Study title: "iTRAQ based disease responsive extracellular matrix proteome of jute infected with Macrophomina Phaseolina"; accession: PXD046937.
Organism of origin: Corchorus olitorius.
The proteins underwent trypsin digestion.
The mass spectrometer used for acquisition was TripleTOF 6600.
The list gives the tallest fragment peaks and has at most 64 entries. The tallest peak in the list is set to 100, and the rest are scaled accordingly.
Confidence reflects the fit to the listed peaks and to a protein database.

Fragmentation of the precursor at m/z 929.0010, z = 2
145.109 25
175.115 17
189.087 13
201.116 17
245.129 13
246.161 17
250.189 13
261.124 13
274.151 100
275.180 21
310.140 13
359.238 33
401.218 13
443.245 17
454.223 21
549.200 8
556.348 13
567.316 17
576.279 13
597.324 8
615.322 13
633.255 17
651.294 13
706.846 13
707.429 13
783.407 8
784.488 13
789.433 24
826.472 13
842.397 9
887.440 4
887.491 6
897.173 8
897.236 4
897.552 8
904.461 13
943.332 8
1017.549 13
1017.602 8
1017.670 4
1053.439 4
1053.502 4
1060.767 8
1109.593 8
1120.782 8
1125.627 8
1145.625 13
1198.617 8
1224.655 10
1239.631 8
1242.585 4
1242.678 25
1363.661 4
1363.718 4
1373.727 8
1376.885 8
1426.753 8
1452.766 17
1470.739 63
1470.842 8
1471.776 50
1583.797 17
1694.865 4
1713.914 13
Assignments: 175.115 = y1 | 789.433 = y7 | 904.461 = y8 | 1017.549 = y9 | 1145.625 = y10 | 1242.678 = y11 | 1373.727 = y12 | 1470.739 = y13 | 1583.797 = y14 | 274.151 = b1 | 615.322 = b4 | 443.245 = y4-NH3 | 887.440 = y8-NH3 | 1224.655 = y11-H2O | 1452.766 = y13-H2O | 783.407 = y14-H2O(2+) | 597.324 = b4-H2O | 246.161 = a1 | 359.238 = a2 | 454.223 = internal PQID | 145.109 = cleaved tag
Suggested sequence: [iTRAQ4plex]-EIPMPQIDISEATLR
Confidence: confident, 99%
Modified residues: an iTRAQ 4-plex tag on the N-terminus | Chemical formula: C78[13C]3H137N20[15N]O26S | Precursor mass error: +2.1 ppm | Matched intensity: 50% | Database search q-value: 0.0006 | Source protein: Desiccation-related protein PCC13-62-like protein (COLO4_23383, A0A1R3IH37) | Species: Corchorus olitorius | Precursor neutral mass: 1855.987 Da | Stretches of unproven order: I9-L14